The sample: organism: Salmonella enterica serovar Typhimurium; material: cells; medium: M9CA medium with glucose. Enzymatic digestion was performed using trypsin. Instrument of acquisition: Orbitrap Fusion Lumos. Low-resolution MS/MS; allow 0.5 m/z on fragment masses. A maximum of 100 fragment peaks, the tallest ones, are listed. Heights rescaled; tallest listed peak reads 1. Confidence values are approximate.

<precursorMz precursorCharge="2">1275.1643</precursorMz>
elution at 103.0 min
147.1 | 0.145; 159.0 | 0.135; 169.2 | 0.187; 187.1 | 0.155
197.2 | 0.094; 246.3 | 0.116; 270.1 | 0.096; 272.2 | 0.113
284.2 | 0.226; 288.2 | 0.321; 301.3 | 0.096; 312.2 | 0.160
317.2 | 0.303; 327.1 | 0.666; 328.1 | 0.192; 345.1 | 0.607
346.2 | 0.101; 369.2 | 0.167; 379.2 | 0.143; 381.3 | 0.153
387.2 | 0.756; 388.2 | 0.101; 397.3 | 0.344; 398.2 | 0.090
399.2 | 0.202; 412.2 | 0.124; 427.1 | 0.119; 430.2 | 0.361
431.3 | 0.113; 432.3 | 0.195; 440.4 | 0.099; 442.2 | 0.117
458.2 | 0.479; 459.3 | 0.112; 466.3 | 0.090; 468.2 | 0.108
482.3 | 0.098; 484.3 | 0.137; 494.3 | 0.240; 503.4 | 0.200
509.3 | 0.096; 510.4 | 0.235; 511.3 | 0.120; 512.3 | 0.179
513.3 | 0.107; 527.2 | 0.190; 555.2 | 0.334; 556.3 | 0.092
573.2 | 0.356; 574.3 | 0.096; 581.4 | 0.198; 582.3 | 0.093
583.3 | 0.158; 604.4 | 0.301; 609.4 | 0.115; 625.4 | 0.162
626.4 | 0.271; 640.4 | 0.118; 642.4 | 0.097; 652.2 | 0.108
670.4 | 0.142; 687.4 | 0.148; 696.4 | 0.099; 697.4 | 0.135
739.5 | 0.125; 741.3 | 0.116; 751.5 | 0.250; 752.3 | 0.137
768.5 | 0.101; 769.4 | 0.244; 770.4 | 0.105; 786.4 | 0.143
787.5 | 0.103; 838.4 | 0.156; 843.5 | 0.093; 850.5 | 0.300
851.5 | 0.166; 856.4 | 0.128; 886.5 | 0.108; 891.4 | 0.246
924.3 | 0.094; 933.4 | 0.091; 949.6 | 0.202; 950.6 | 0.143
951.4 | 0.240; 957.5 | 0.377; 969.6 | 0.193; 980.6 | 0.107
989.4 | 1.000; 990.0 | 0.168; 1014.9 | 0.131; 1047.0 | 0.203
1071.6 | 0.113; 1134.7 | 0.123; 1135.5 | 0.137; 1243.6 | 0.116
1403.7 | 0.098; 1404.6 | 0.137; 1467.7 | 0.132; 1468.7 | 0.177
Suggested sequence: DATGIDPVSLIAFDK[Carbamidomethyl]VVM[Oxidation]TADAVK (0.90)
Modifications: carbamidomethylation on K15 and oxidation on M18
Calculated mass: 2548.3095 Da
Cleavages seen: 19 of 23
Annotation: 147.1: y1, 159.0: a2, 169.2: b2-H2O, 187.1: b2, 246.3: y2, 270.1: b3-H2O, 288.2: b3, 317.2: y3, 327.1: b4-H2O, 345.1: b4, 430.2: a5, 432.3: y4, 440.4: b5-H2O, 458.2: b5, 459.3: b5 isotope, 503.4: y5, 555.2: b6-H2O, 556.3: b6-H2O isotope, 573.2: b6, 574.3: b6 isotope, 604.4: y6, 642.4: a7, 652.2: b7-H2O, 670.4: b7, 741.3: a8, 751.5: y7 or b8-H2O, 769.4: b8, 770.4: b8 isotope, 838.4: b9-H2O, 850.5: y8, 851.5: y8 isotope, 856.4: b9, 949.6: y9, 950.6: y9 isotope, 951.4: b10-H2O, 969.6: b10, 989.4: y18 2+, 1134.7: y10, 1135.5: b12-H2O, 1467.7: y13